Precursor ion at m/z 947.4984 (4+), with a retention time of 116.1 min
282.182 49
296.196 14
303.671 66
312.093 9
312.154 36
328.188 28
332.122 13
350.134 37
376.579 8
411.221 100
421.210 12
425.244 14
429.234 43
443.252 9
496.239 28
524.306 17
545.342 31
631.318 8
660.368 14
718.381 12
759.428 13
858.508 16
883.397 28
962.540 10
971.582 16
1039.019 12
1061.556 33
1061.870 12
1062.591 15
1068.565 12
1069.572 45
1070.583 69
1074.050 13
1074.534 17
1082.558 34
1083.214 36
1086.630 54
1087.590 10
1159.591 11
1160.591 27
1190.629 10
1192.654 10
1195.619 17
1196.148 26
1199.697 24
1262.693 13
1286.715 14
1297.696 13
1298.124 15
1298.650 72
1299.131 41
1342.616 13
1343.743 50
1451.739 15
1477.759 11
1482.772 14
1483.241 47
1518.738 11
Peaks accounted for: 545.342 -> y4; 660.368 -> y5; 759.428 -> y6; 858.508 -> y7; 971.582 -> y8; 1086.630 -> y9; 1199.697 -> y10; 1286.715 -> y11; 1343.743 -> y12; 1482.772 -> y26 2+; 1082.558 -> y29 3+; 328.188 -> b3; 429.234 -> b4; 1069.572 -> y9-NH3; 411.221 -> b4-H2O; 524.306 -> b5-H2O; 282.182 -> internal PLA; 421.210 -> internal YGSI; 443.252 -> internal EVTI
Best hit: VEVTIPLAPVTLRAEDVSQDM(ox)YGSIDLVVDKIER (prob. 0.90)
PTMs: oxidation on M21 | Formula: C166H276N42O56S | Error: -3.1 ppm | Intensity explained: 40% | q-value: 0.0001 | From protein: Ribosome hibernation promoting factor (raiA, A0AAX1K1E3) | Species: Streptococcus mutans | Observed mass: 3785.964 Da | Order taken from the database: V1-V3, P6-A8, P9-Y22, K31-R34

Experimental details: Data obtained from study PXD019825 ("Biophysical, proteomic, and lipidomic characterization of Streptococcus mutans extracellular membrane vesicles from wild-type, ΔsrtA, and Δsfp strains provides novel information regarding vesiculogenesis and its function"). Source organism: Streptococcus mutans serotype C. Sample details: material: cytoplasmic membrane; medium: Terleckyj defined medium; genotype: wild type. Cleavage enzyme: trypsin. Instrument used: Q Exactive HF.